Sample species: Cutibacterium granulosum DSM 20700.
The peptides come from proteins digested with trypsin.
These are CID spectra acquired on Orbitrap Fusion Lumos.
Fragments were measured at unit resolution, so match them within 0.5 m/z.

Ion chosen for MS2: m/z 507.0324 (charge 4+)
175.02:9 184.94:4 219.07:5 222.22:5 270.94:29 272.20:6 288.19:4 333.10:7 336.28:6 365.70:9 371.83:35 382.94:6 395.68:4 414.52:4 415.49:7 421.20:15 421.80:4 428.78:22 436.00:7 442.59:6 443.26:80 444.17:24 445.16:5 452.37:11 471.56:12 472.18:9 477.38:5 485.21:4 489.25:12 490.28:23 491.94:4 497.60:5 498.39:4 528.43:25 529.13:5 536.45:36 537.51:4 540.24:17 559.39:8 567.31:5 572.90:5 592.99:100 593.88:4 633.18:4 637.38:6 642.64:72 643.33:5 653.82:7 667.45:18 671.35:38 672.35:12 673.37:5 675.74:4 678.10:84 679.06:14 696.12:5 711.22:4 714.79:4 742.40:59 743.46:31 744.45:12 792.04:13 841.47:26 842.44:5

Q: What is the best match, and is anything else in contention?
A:
1) KGDAAPMAVIELVTDKPAAK | 99%

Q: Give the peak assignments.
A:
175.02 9 ?
184.94 4 ?
219.07 5 ?
222.22 5 ?
270.94 29 b6(2+)
272.20 6 y3-17
288.19 4 ?
333.10 7 ?
336.28 6 ?
365.70 9 y7(2+)
371.83 35 b8(2+)
382.94 6 ?
395.68 4 ?
414.52 4 ?
415.49 7 ?
421.20 15 b9(2+)
421.80 4 ?
428.78 22 y12(3+)
436.00 7 ?
442.59 6 ?
443.26 80 b5
444.17 24 b5 13C
445.16 5 ?
452.37 11 y13(3+)
471.56 12 ?
472.18 9 ?
477.38 5 ?
485.21 4 ?
489.25 12 ?
490.28 23 ?
491.94 4 ?
497.60 5 ?
498.39 4 ?
528.43 25 ?
529.13 5 ?
536.45 36 y10(2+)
537.51 4 ?
540.24 17 b6
559.39 8 ?
567.31 5 ?
572.90 5 ?
592.99 100 y11(2+)
593.88 4 ?
633.18 4 ?
637.38 6 ?
642.64 72 y12(2+)
643.33 5 ?
653.82 7 ?
667.45 18 ?
671.35 38 b7
672.35 12 b7 13C
673.37 5 ?
675.74 4 ?
678.10 84 y13(2+)
679.06 14 ?
696.12 5 ?
711.22 4 ?
714.79 4 ?
742.40 59 b8
743.46 31 ?
744.45 12 ?
792.04 13 y15(2+)
841.47 26 b9
842.44 5 b9 13C